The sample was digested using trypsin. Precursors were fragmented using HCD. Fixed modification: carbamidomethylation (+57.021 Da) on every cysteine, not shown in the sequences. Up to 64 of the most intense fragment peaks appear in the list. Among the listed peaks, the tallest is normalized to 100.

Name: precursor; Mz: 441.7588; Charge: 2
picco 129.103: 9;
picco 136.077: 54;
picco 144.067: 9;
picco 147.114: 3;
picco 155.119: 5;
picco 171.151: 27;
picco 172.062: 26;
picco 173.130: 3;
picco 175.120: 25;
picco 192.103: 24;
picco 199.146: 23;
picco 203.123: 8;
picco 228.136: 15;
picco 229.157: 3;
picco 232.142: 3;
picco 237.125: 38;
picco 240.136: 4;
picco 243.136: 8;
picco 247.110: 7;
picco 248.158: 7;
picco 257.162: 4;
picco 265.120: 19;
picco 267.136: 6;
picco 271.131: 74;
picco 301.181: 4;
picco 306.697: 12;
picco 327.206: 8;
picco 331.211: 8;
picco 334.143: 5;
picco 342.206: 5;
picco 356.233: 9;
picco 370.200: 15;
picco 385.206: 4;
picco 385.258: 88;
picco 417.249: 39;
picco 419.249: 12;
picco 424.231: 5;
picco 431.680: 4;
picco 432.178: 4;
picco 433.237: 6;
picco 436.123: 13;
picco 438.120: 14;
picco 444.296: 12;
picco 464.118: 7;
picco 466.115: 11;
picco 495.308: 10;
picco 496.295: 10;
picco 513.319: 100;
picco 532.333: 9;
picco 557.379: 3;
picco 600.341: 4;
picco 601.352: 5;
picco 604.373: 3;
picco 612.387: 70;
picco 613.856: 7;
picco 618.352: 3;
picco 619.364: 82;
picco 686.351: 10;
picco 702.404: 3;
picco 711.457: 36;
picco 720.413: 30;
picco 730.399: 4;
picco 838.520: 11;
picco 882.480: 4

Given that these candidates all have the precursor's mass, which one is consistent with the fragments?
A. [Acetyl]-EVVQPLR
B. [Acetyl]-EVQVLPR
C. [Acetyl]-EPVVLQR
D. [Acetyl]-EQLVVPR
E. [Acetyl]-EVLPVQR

The answer is [Acetyl]-EVVQPLR, option A.

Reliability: high
Fragment assignments:
m/z 175.120: y1 +R
m/z 385.258: y3 +PL
m/z 513.319: y4 +Q
m/z 257.162: y4++
m/z 612.387: y5 +V
m/z 306.697: y5++
m/z 711.457: y6 +V
m/z 356.233: y6++
m/z 172.062: b1 +[Acetyl]-E
m/z 271.131: b2 +V
m/z 370.200: b3 +V
m/z 495.308: y4-H2O
m/z 496.295: y4-NH3
m/z 144.067: a1
m/z 243.136: a2
m/z 342.206: a3
m/z 171.151: int(VV-CO)
m/z 199.146: int(VV)
m/z 228.136: int(VQ)
m/z 327.206: int(VVQ)